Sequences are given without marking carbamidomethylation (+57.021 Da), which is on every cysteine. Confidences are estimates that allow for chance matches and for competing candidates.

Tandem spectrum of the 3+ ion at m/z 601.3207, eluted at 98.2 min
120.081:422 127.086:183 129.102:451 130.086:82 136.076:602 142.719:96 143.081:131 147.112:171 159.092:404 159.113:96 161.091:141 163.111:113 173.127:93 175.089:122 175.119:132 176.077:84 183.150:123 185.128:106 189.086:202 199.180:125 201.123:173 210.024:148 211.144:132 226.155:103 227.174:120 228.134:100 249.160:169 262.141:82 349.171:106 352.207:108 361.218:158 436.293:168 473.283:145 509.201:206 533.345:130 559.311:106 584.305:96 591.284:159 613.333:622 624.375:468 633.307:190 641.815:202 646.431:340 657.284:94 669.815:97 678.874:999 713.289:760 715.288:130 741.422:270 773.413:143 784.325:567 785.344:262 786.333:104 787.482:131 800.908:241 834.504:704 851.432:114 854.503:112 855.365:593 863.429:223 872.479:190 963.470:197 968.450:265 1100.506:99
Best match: STPKPIPILAAGFCSDK (99%)
Modifications: only the fixed ones
Elemental formula: C81H132N20O24S
Monoisotopic mass: 1800.9444 Da
Precursor error: -2.3 ppm
From protein: WD repeat-containing protein 43 (WDR43, Q15061)
Organism: Homo sapiens
Interpreted peaks: 120.081 -> imm. F; 129.102 -> y1-18; 130.086 -> y1-17; 147.112 -> y1; 161.091 -> a2; 175.089 -> y3(2+); 189.086 -> b2; 262.141 -> y2; 349.171 -> y3; 352.207 -> b7-18(2+); 361.218 -> b7(2+); 436.293 -> internal-PKPI; 509.201 -> y4; 533.345 -> internal-PKPIP; 624.375 -> b6; 646.431 -> internal-PKPIPI; 713.289 -> y6; 784.325 -> y7; 834.504 -> b8; 855.365 -> y8; 968.450 -> y9

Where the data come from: The sample comes from Homo sapiens. Sample details: strain: HEK293T; material: cells; genotype: 3x-FLAG empty vector; treatment: anti-FLAG pull-down; extract: anti-FLAG immunoprecipitation. The protease used was trypsin. Acquired on Orbitrap Fusion with HCD.